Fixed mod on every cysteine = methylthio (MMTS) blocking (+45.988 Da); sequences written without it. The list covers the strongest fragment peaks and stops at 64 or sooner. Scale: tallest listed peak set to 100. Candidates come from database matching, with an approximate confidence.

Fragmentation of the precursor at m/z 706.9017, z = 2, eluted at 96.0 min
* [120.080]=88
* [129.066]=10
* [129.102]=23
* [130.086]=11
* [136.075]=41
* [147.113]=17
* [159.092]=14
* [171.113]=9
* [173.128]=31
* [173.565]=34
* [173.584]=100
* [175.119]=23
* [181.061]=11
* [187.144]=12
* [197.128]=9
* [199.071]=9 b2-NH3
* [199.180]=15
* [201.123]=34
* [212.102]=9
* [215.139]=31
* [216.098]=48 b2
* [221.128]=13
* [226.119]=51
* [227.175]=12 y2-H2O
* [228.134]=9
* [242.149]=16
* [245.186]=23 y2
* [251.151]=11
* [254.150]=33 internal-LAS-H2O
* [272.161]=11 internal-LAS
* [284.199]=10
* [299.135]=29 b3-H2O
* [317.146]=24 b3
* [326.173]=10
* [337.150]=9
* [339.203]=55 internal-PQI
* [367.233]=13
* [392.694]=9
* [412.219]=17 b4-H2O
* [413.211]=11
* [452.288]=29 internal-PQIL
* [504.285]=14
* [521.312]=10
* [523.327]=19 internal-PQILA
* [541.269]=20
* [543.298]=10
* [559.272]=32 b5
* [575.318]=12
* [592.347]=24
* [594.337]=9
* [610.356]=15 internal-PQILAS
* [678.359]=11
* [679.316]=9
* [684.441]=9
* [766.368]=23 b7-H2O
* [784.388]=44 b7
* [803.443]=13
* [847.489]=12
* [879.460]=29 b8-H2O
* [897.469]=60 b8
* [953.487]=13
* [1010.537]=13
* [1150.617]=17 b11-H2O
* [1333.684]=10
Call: SQTLEPQILASIL
Match confidence: 0.99
Other possibilities: none found
Elemental formula: C63H109N15O21 | Precursor error: -2.4 ppm | Bond coverage: 6 of 12 | Protein match: Secretoglobin family 2B member 24 (Scgb2b24, Q7M747) | Location: 73-85 | Species: Mus musculus | Cleavage: one end was not made by the enzyme | Residues the ladder does not order: S1-Q2, L4-E5, P6-Q7, L9-S11

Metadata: Sample origin: Mus musculus. The study compares the lacrimal gland proteome of a mouse model of Sjögren's disease and aqueous-deficient dry eye with wild-type control mice. Lacrimal glands from 38-week-old male NOD-derived NOR/LtJ mice and age- and sex-matched BALB/c controls were analysed by label-free quantitative proteomics. Digestion: trypsin. The instrument was Orbitrap Fusion ETD, and the fragmentation method was HCD.